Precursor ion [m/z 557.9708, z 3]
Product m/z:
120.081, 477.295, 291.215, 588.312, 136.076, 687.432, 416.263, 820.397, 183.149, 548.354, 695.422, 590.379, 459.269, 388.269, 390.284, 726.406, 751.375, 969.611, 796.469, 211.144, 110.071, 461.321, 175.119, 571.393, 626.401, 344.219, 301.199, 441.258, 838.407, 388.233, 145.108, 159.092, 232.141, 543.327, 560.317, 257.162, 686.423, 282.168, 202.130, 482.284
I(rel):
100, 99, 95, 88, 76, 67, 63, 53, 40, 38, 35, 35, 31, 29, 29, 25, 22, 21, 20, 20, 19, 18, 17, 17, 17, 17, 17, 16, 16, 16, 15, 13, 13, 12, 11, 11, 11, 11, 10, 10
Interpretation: (itraq4)-GVSAEYSFPLWK(itraq4)
ID confidence: high
Chemical formula: C75[13C]6H118N16[15N]2O20; Monoisotopic mass: 1670.8912 Da; Error: -0.4 ppm; Cleavages seen: 11 of 11; Organism: Mus musculus; Precursor neutral mass: 1670.891 Da; Residues the ladder does not order: none
Annotated peaks: 120.081: imm F; 136.076: imm Y; 145.108: whole tag; 159.092: imm W; 183.149: int. PL-28; 202.130: b1; 211.144: int. PL; 291.215: y1; 301.199: b2; 344.219: y4^2; 388.233: b3; 441.258: b4-18; 459.269: b4; 477.295: y2; 560.317: a5; 588.312: b5; 590.379: y3; 687.432: y4; 751.375: b6; 820.397: b7-18; 838.407: b7

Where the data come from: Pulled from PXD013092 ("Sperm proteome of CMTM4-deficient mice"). Species: Mus musculus. Sample details: material: sperm; itraq mix: Cmtm4 knockout and wild type. Enzyme: trypsin. Instrument | Q Exactive.